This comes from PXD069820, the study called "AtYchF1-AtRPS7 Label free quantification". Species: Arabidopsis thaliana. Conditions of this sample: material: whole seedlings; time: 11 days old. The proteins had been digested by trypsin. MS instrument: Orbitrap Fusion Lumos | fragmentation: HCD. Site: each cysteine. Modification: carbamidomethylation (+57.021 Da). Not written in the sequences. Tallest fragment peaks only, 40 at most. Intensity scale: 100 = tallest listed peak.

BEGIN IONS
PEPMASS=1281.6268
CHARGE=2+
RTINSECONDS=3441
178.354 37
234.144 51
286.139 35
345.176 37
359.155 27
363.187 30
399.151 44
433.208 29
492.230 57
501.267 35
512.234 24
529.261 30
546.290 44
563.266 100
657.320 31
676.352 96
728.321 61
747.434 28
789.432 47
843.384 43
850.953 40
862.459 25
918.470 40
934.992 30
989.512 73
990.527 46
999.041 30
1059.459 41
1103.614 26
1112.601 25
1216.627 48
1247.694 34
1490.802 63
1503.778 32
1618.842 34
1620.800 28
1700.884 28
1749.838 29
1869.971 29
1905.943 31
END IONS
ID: DKDGLQADTDSSINIAEILAEESK, probability 99%
Chemical formula: C106H176N28O45
Calculated mass: 2561.2344 Da
Precursor mass error: +1.8 ppm
Bond coverage: 14 of 23
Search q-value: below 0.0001
Residues the ladder does not order: D1-D3, G4-L5, A7-D8, T9-D10, S11-I13, N14-I15, S23-K24
Interpreted peaks:
| m/z | ion |
|---|---|
| 234.14 | y2+ |
| 286.14 | DGL internal |
| 345.18 | y3-H2O+ |
| 359.16 | b3+ |
| 363.19 | y3+ |
| 399.15 | b4-NH3+ |
| 492.23 | y4+ |
| 501.27 | a5+ |
| 512.23 | b5-NH3+ |
| 529.26 | b5+ |
| 563.27 | y5+ |
| 657.32 | b6+ |
| 676.35 | y6+ |
| 789.43 | y7+ |
| 843.38 | b8+ |
| 918.47 | y8+ |
| 989.51 | y9+ |
| 1059.46 | b10+ |
| 1216.63 | y11+ |
| 1503.78 | y14+ |
| 1905.94 | y18+ |